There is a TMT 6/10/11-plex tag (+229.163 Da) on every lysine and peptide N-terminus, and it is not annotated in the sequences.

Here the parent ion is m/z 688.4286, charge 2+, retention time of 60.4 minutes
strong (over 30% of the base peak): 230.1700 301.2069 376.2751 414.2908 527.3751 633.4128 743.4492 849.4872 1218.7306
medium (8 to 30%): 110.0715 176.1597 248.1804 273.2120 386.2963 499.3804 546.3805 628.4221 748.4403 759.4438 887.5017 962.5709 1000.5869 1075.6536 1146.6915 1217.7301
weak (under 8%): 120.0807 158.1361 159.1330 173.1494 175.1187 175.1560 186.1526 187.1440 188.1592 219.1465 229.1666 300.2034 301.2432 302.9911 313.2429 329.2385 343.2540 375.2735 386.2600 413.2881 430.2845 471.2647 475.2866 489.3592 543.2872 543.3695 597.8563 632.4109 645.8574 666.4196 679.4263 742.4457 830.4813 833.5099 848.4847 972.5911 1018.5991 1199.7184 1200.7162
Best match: ALITDSGLK
Confidence: 0.99
Also possible: none close
Modifications: only the fixed ones
Theoretical neutral mass: 1374.8488 Da
Share of listed intensity explained: 71%
Bond coverage: 8 of 8
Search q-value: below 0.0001
Fragment assignments: 230.17 intact tag; 273.21 a1+; 301.21 b1+; 376.28 y1+; 386.30 a2+; 414.29 b2+; 489.36 y2+; 499.38 a3+; 527.38 b3+; 546.38 y3+; 628.42 b4+; 633.41 y4+; 679.43 precursor-H2O++; 743.45 b5+; 748.44 y5+; 830.48 b6+; 849.49 y6+; 887.50 b7+; 962.57 y7+; 972.59 a8+; 1000.59 b8+; 1075.65 y8+

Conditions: The sample comes from Equus caballus. Conditions of this sample: strain: Warmblood; material: gluteus medius muscle; mixed groups: myofibrillar myopathy and control horses in one TMT10 set; extract: RIPA buffer protein extract, tryptic peptides. The digestion used trypsin. Mass spectrometer: Q Exactive HF.